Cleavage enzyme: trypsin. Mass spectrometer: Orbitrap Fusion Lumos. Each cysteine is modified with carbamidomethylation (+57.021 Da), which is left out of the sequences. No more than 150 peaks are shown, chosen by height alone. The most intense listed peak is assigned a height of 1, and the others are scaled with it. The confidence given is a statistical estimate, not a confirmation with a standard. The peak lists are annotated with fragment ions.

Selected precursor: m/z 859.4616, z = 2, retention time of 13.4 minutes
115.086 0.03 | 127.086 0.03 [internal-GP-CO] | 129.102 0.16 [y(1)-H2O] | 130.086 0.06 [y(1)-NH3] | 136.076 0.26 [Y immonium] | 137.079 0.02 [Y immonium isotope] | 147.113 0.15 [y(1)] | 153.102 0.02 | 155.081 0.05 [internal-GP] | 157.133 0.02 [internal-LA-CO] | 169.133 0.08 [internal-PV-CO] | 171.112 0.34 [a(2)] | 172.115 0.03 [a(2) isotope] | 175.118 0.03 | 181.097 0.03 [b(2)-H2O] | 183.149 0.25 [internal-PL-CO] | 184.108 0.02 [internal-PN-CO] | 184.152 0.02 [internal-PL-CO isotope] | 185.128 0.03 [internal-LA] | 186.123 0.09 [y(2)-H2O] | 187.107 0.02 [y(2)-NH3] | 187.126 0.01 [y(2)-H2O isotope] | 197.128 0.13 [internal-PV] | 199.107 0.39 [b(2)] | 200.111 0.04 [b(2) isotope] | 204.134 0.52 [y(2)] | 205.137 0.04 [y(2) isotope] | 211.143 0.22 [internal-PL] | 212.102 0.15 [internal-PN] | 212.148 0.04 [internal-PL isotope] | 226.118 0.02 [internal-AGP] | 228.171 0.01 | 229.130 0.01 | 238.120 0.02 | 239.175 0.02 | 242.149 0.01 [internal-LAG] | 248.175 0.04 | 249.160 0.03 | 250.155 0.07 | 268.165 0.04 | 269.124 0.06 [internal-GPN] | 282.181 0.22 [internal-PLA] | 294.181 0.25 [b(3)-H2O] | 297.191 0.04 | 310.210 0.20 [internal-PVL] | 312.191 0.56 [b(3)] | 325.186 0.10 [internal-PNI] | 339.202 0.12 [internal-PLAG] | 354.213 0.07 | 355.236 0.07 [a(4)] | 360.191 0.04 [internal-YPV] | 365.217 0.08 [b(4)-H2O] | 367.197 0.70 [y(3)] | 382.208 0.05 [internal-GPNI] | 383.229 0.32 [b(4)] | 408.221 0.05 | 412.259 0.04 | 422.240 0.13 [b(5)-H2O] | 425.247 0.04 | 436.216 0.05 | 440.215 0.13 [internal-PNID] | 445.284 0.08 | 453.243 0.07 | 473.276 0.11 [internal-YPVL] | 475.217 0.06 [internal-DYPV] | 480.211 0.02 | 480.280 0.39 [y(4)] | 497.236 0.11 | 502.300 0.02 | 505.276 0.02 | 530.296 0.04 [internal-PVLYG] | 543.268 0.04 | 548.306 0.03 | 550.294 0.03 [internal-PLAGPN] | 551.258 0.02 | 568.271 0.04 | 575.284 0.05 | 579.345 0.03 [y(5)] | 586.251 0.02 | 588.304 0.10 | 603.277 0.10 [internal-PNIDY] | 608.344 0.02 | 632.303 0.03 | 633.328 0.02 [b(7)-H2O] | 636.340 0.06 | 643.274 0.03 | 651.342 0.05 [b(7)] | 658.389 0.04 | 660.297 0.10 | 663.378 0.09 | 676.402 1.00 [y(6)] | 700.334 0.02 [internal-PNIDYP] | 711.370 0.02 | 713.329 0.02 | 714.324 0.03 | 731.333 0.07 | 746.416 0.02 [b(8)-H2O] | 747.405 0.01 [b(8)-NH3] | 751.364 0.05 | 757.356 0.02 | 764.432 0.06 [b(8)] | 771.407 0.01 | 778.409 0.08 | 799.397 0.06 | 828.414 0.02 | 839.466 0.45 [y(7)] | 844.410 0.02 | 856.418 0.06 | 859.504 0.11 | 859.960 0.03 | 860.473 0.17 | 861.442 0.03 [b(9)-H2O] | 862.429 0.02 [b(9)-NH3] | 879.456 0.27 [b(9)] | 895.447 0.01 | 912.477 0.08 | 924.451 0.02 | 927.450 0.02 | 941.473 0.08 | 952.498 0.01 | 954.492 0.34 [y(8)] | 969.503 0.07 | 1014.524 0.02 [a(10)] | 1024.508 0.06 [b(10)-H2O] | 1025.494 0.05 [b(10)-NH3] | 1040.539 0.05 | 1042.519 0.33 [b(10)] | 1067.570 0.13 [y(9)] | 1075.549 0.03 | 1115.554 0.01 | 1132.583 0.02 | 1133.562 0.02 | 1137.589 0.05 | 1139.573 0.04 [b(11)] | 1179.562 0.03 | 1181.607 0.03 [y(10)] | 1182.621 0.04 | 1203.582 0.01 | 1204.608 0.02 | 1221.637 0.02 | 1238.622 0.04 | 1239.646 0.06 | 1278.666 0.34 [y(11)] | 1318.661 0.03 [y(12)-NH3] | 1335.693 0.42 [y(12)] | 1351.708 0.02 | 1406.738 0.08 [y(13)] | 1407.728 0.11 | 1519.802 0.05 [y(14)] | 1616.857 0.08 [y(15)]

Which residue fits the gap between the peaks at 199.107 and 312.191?
The gap equals 113.084 and corresponds to leucine or isoleucine (L/I), which has a residue mass of 113.084.

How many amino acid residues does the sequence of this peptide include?
16 residues long.

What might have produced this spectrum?
TPLAGPNIDYPVLYGK (prob. 99%)

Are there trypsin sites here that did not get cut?
There are none.